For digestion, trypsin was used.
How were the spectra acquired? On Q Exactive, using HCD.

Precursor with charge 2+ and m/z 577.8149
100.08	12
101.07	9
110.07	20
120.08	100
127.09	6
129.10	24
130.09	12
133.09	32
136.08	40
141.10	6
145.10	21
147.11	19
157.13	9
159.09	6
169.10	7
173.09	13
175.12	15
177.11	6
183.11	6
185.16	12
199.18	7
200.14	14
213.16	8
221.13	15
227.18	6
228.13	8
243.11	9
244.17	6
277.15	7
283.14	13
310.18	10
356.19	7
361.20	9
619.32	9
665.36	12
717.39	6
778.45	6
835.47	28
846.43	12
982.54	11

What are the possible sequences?
ATFGLNQLYK
P(correct): 99%
Lower-ranked matches: nothing close

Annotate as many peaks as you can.
147.11 [y1] | 310.18 [y2] | 665.36 [y5] | 778.45 [y6] | 835.47 [y7] | 982.54 [y8] | 173.09 [b2] | 129.10 [y1-H2O] | 130.09 [y1-NH3] | 145.10 [a2] | 200.14 [LN-CO internal] | 228.13 [LN internal] | 243.11 [NQ internal] | 277.15 [LY internal] | 356.19 [LNQ internal] | 101.07 [imm. Q] | 120.08 [imm. F] | 136.08 [imm. Y]